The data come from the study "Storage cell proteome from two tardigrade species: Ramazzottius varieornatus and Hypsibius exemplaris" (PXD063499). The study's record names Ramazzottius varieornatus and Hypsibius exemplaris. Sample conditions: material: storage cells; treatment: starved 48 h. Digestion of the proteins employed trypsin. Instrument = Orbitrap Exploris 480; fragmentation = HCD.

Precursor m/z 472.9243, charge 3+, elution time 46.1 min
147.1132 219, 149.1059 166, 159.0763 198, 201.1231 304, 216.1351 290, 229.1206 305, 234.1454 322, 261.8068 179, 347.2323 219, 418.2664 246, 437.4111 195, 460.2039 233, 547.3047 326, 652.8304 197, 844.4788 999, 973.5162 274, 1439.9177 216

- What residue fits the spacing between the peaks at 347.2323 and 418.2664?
  It works out to 71.0341, which fits alanine (A) (residue mass 71.0371).

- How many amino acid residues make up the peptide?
  Residues: 13.

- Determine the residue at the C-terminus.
  Residue: lysine (K).

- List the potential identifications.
  IDSKEPTVEALSK [99%]

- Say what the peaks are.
  844.48: y8
547.30: y5
234.15: y2
229.12: b2
201.12: a2
216.14: y2-H2O
973.52: y9
418.27: y4
460.20: internal DSKE
347.23: y3
147.11: y1

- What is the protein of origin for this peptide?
  Leupaxin (BV898_05110, A0A1W0X0L2, Hypsibius exemplaris), residues 18 to 30.

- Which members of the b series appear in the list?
  b2.

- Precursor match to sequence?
  Error in ppm: +0.2 (calculated m/z 472.9242).